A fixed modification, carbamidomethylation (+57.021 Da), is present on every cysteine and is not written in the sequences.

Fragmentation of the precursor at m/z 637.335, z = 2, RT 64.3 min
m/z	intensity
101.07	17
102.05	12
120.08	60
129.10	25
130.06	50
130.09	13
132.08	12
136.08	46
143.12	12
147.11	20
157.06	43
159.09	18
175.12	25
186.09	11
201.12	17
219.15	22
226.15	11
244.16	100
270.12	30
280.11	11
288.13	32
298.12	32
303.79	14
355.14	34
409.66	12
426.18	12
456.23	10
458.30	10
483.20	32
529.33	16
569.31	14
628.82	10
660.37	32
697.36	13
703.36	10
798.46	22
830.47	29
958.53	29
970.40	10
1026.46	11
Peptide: EWGAGLMATIPK [0.99]
Elemental formula: C58H92N14O16S; Monoisotopic mass: 1272.6536 Da; Bond coverage: 7 of 11; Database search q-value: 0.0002; From protein: ADP-ribosylhydrolase ARH1 (LOC116298878, A0A6P8I7S4)
Matched peaks:
  102.05 a1
  129.10 y1-H2O
  130.09 y1-NH3
  147.11 y1
  159.09 Imm-W
  186.09 int(GAG)
  226.15 y2-H2O
  244.16 y2
  288.13 a2
  298.12 b2-H2O
  355.14 b3-H2O
  426.18 b4-H2O
  458.30 y4
  483.20 b5-H2O
  529.33 y5
  628.82 precursor-NH3^2
  660.37 y6
  830.47 y8
  958.53 y10

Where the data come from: Sample: Actinia fragacea. Cleaved with trypsin. Source instrument: Q Exactive HF.